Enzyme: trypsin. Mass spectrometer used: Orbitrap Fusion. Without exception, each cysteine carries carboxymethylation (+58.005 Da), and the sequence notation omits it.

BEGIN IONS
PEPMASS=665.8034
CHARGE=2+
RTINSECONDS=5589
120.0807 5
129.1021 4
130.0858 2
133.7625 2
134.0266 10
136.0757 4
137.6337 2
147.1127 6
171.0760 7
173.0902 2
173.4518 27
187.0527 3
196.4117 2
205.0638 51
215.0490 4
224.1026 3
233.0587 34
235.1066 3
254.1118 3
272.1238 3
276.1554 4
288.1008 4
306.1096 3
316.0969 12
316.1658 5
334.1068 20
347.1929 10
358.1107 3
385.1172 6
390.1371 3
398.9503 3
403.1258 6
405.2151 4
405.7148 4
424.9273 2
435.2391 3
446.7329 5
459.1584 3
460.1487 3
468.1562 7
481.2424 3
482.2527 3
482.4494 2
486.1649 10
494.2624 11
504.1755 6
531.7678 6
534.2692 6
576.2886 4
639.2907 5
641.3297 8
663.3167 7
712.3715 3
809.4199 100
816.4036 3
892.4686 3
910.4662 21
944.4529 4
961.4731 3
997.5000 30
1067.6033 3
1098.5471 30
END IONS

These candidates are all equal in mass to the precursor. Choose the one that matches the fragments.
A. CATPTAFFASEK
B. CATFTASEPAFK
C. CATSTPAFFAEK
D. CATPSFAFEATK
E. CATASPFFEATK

Option C, CATSTPAFFAEK.

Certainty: confident, 99%
Identified fragments:
m/z 120.0807: immonium F
m/z 129.1021: y1-H2O
m/z 130.0858: y1-NH3
m/z 134.0266: a1
m/z 147.1127: y1
m/z 173.0902: internal AT
m/z 205.0638: a2
m/z 215.0490: b2-H2O
m/z 233.0587: b2
m/z 276.1554: y2
m/z 306.1096: a3
m/z 316.0969: b3-H2O
m/z 316.1658: internal PAF
m/z 334.1068: b3
m/z 347.1929: y3
m/z 403.1258: b4-H2O
m/z 405.2151: y7 2+
m/z 405.7148: y7 2+ isotope
m/z 446.7329: y8-H2O 2+
m/z 494.2624: y4
m/z 504.1755: b5-H2O
m/z 534.2692: internal PAFFA
m/z 576.2886: y11-H2O 2+
m/z 641.3297: y5
m/z 663.3167: internal PAFFAE
m/z 712.3715: y6
m/z 809.4199: y7
m/z 910.4662: y8
m/z 997.5000: y9
m/z 1098.5471: y10